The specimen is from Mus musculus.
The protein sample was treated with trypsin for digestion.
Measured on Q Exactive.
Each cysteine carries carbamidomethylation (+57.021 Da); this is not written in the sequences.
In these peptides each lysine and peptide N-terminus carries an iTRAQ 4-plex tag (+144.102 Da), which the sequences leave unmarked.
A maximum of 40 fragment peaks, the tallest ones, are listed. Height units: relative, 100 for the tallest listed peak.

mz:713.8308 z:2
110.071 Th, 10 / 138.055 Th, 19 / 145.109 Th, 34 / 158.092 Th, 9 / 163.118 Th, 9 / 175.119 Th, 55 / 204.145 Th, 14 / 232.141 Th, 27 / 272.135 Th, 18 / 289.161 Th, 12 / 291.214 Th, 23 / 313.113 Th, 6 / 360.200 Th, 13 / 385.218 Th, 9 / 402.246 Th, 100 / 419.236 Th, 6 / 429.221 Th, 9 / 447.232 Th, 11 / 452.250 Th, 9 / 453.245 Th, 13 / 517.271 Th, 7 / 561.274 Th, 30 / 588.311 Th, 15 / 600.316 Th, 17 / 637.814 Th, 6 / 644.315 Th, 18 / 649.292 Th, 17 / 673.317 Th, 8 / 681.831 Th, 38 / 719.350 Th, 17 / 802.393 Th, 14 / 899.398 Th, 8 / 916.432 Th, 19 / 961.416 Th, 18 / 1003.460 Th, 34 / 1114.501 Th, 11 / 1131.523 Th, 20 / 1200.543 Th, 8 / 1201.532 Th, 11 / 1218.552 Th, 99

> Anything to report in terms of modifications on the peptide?
Yes (oxidation on M5).

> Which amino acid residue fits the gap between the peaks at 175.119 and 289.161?
Observed difference: 114.042. Matching residue: asparagine (N). Residue mass: 114.043.

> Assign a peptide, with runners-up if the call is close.
SQSNM[+15.9949]MADINR
Reliability: fairly high
Alternative assignments: none found

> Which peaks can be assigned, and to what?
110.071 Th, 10 [n/a] / 138.055 Th, 19 [n/a] / 145.109 Th, 34 [whole tag] / 158.092 Th, 9 [y(1)-NH3] / 163.118 Th, 9 [n/a] / 175.119 Th, 55 [y(1)] / 204.145 Th, 14 [a(1)] / 232.141 Th, 27 [b(1)] / 272.135 Th, 18 [y(2)-NH3] / 289.161 Th, 12 [y(2)] / 291.214 Th, 23 [n/a] / 313.113 Th, 6 [n/a] / 360.200 Th, 13 [b(2)] / 385.218 Th, 9 [y(3)-NH3] / 402.246 Th, 100 [y(3)] / 419.236 Th, 6 [a(3)] / 429.221 Th, 9 [b(3)-H2O] / 447.232 Th, 11 [b(3)] / 452.250 Th, 9 [n/a] / 453.245 Th, 13 [n/a] / 517.271 Th, 7 [y(4)] / 561.274 Th, 30 [b(4)] / 588.311 Th, 15 [y(5)] / 600.316 Th, 17 [n/a] / 637.814 Th, 6 [n/a] / 644.315 Th, 18 [b(5)-CH4SO] / 649.292 Th, 17 [n/a] / 673.317 Th, 8 [n/a] / 681.831 Th, 38 [p-CH4SO 2+] / 719.350 Th, 17 [y(6)] / 802.393 Th, 14 [y(7)-CH4SO] / 899.398 Th, 8 [n/a] / 916.432 Th, 19 [y(8)-CH4SO] / 961.416 Th, 18 [b(8)-CH4SO] / 1003.460 Th, 34 [y(9)-CH4SO] / 1114.501 Th, 11 [n/a] / 1131.523 Th, 20 [y(10)-CH4SO] / 1200.543 Th, 8 [n/a] / 1201.532 Th, 11 [n/a] / 1218.552 Th, 99 [n/a]

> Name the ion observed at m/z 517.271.
Peak at m/z 517.271, assigned y(4): the last 4 residues (DINR), charge 1+.

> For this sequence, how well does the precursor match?
The error is +0.6 ppm, given a calculated m/z of 713.8304.